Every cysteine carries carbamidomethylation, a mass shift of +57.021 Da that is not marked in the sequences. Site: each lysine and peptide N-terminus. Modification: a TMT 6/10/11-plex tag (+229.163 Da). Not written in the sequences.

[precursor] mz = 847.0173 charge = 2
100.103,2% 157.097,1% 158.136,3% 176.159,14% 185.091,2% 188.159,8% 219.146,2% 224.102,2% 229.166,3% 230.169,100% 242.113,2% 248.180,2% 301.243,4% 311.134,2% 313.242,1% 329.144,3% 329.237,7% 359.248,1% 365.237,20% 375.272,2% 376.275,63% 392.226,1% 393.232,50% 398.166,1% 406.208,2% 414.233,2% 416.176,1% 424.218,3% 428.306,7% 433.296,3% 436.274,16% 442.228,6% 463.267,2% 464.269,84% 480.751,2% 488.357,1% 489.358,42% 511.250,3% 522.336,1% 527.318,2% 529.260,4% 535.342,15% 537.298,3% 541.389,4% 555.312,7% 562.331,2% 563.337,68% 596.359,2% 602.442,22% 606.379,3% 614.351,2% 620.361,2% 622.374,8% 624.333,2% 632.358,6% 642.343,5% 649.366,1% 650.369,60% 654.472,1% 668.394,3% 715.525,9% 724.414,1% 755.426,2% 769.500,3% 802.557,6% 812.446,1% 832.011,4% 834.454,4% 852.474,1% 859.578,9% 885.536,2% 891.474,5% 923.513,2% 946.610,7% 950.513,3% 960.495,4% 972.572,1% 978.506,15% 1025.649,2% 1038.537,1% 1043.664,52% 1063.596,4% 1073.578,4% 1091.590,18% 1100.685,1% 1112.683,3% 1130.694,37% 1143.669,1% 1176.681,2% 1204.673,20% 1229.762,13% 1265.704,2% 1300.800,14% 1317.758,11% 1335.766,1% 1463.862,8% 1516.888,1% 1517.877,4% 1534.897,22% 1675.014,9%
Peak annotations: y1 +K (376.275); y2 +I (489.358); y3 +I (602.442); y4 +L (715.525); y5 +S (802.557); y6 +G (859.578); y7 +S (946.610); y8 +P (1043.664); y8(2+) (522.336); y9 +S (1130.694); y10 +V (1229.762); y11 +A (1300.800); b1 +Y (393.232); b2 +A (464.269); b3 +V (563.337); b4 +S (650.369); b6 +PS (834.454); b7 +G (891.474); b8 +S (978.506); b9 +L (1091.590); b10 +I (1204.673); b11 +I (1317.758); y1-NH3 (359.248); y8-H2O (1025.649); y9-H2O (1112.683); y10-H2O(2+) (606.379); b4-H2O (632.358); b8-H2O (960.495); b9-H2O (1073.578); a1 (365.237); a2 (436.274); a3 (535.342); a4 (622.374); a8 (950.513); a9 (1063.596); a10 (1176.681); int(SP-CO) (157.097); int(SP) (185.091); int(PSG-H2O) (224.102); int(PSG) (242.113); int(SPSG) (329.144); int(PSGSL) (442.228); int(PSGSLI) (555.312); intact tag (230.169)
Candidate peptides:
#1 YAVSPSGSLIIK [99%]
Modifications: only the fixed ones; Calculated mass: 1692.0228 Da; Precursor mass error: -1.6 ppm; Bonds covered: 11 of 11; Source protein: Uncharacterized protein (NEMVEDRAFT_v1g197457, A7RI46); Taxon: Nematostella vectensis; Order taken from the database: none

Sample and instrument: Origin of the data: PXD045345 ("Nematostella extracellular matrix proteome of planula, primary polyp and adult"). Sample species: Nematostella vectensis. Recorded for this sample: material: decellularized mesoglea (extracellular matrix). Proteins were proteolysed with trypsin. The instrument in this experiment was Q Exactive.